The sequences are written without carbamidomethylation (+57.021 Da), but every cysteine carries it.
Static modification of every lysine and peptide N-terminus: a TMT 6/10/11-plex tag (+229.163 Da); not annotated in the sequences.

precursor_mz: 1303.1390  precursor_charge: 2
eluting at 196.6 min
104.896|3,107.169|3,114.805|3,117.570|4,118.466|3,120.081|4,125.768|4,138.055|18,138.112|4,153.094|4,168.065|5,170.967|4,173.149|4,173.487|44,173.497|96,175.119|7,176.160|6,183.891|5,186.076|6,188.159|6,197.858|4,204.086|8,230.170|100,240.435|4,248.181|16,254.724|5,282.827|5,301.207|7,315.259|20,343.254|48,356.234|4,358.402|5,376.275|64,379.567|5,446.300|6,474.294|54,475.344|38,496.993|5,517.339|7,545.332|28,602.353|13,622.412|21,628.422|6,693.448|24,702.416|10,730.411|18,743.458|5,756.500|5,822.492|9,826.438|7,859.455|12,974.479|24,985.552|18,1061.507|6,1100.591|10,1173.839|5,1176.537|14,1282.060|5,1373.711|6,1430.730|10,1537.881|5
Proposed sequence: LMAGQEDSNGCIN[+0.9840]YEAFVK (prob. 70%); else LMAGQEDSN[+0.9840]GCINYEAFVK (prob. 30%)
Too few site-determining ions to place the modification firmly.
Precursor neutral mass: 2604.263 Da
Fragment assignments (first sequence): 376.28 (y1), 475.34 (y2), 622.41 (y3), 693.45 (y4), 822.49 (y5), 985.55 (y6), 1100.59 (y7), 1430.73 (y10), 343.25 (b1), 474.29 (b2), 545.33 (b3), 602.35 (b4), 730.41 (b5), 859.46 (b6), 974.48 (b7), 1061.51 (b8), 315.26 (a1), 446.30 (a2), 517.34 (a3), 702.42 (a5), 120.08 (F immonium), 230.17 (whole tag)

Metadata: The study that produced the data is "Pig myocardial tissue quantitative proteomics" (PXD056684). Organism of origin: Sus scrofa domesticus. The study asks how low cumulative doses of doxorubicin affect the myocardium of pigs with pre-existing left ventricular pressure overload from aortic banding. Sixteen pigs were split into control, doxorubicin, banding and banding plus doxorubicin groups, and the heart tissue was analysed by TMT10plex quantitative proteomics, with groups mixed within each multiplex run. Myocardial proteins were digested with trypsin on 30K filters and labelled with TMT10plex. Peptides were separated on a 50 cm C18 nano-column with a 300 min gradient and analysed on an Orbitrap Fusion by DDA with HCD fragmentation. Conditions of this sample: strain: Large White; material: myocardial tissue. Enzymatic digestion was performed using trypsin. MS instrument: Orbitrap Fusion | fragmentation: HCD.